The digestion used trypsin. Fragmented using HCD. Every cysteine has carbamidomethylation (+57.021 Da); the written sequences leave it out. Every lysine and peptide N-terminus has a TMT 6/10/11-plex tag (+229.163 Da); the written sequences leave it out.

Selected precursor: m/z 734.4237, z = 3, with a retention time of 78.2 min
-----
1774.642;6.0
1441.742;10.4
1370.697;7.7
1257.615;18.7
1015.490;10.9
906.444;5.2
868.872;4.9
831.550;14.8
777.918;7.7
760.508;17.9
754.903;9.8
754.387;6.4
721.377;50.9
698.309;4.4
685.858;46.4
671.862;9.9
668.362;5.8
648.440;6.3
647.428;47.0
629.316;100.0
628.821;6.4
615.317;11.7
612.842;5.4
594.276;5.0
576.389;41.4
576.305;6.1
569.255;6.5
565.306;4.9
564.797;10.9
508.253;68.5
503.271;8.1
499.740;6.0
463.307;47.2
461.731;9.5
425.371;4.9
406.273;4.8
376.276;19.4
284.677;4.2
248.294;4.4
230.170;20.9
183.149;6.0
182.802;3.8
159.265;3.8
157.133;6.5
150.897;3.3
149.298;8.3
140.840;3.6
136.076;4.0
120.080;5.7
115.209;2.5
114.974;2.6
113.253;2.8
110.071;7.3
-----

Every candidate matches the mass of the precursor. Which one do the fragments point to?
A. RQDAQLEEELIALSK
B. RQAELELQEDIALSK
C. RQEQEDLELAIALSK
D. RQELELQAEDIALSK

Best fit: C
Matches (b and y ions) = 8 for A, 8 for B, 16 for C and 8 for D.

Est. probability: 99%
Fragment assignments:
b8(2+)	629.316
b6(2+)	508.253
b10(2+)	721.377
y2	463.307
y4	647.428
b9(2+)	685.858
y3	576.389
cleaved tag	230.170
y1	376.276
b8	1257.615
y5	760.508
y6	831.550
b7(2+)	564.797
b6	1015.490
b10	1441.742
b9	1370.697
b11(2+)	777.918
b6-NH3(2+)	499.740